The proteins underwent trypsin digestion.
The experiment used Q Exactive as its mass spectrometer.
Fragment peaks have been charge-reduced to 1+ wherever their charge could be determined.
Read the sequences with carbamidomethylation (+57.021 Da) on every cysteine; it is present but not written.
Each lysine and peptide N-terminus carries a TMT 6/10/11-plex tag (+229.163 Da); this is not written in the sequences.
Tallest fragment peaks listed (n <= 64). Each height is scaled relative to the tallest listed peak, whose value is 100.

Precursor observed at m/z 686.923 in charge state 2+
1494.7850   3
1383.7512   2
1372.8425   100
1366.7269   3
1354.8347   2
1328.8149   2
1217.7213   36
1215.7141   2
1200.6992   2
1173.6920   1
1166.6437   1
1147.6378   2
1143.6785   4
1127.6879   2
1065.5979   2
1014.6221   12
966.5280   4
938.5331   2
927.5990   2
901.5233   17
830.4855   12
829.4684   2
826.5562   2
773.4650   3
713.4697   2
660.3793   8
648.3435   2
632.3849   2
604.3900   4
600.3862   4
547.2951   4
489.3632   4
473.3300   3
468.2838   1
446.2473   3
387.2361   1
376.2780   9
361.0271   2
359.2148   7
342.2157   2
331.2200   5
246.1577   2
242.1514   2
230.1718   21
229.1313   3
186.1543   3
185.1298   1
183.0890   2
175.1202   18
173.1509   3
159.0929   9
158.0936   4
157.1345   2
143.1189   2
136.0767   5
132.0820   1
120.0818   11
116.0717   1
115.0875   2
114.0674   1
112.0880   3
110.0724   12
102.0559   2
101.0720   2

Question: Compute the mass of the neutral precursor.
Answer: Result 1371.831 Da; calc: (m/z − 1.00728) × 2.

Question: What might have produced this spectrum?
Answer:
* ESTLLGALLAR (prob. 0.99)

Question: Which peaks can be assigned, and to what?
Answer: 102.0559 imm E | 112.0880 imm R-NH3 | 158.0936 y1-NH3 | 175.1202 y1 | 229.1313 y2-NH3 | 230.1718 cleaved tag | 242.1514 int. LGA | 246.1577 y2 | 331.2200 a1 | 342.2157 y3-NH3 | 359.2148 b1 | 446.2473 b2 | 547.2951 b3 | 600.3862 y6 | 632.3849 a4 | 660.3793 b4 | 713.4697 y7 | 773.4650 b5 | 826.5562 y8 | 830.4855 b6 | 901.5233 b7 | 927.5990 y9 | 1127.6879 b9 | 1372.8425 p

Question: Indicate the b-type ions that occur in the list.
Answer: b1, b2, b3, b4, b5, b6, b7 and b9.

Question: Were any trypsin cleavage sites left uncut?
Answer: No.

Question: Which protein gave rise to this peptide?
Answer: Response regulator (H16_A3726, Q0K5D9), residues 154 to 164.